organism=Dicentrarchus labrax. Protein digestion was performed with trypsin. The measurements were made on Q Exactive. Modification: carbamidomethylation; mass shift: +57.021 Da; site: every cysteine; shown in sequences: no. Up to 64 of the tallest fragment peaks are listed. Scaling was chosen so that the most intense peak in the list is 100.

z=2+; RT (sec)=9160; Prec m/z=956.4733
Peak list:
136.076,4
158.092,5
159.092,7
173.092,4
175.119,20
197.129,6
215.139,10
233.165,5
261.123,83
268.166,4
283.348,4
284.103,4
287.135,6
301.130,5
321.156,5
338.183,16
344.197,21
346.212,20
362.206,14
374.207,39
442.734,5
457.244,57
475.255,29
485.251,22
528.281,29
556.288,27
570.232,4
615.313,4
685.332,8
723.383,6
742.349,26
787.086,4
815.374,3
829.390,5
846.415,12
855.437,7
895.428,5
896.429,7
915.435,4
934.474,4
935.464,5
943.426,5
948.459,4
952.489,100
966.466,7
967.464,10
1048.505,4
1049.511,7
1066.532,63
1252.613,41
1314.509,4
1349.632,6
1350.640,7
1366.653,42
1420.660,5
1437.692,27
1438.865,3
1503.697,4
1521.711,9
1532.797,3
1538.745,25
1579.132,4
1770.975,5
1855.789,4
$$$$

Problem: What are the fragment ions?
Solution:
175.119	y1 +R
338.183	y2 +Y
485.251	y3 +F
556.288	y4 +A
685.332	y5 +E
742.349	y6 +G
855.437	y7 +L
952.489	y8 +P
1066.532	y9 +N
1252.613	y10 +W
1366.653	y11 +N
1437.692	y12 +A
1538.745	y13 +T
261.123	b2 +[+42.0106]-AF
374.207	b3 +I
475.255	b4 +T
846.415	b7 +ANW
158.092	y1-NH3
321.156	y2-NH3
934.474	y8-H2O
935.464	y8-NH3
1049.511	y9-NH3
1349.632	y11-NH3
1420.660	y12-NH3
1521.711	y13-NH3
457.244	b4-H2O
528.281	b5-H2O
829.390	b7-NH3
943.426	b8-NH3
346.212	a3
173.092	internal-TA
197.129	internal-IT-H2O
215.139	internal-IT
268.166	internal-PLG
287.135	internal-TAN
301.130	internal-NW
344.197	internal-FIT-H2O
362.206	internal-FIT
615.313	internal-PLGEAF
136.076	immonium Y
159.092	immonium W
1350.640	y11-NH3 isotope

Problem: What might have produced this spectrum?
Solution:
- [+42.0106]-AFITANWNPLGEAFYR (0.99)

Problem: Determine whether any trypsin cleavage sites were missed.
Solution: Count: 0.

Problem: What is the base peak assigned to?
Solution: The peak at m/z 952.489 is y8: the last 8 residues (PLGEAFYR), charge 1+.

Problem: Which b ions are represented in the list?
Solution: b2, b3, b4 and b7.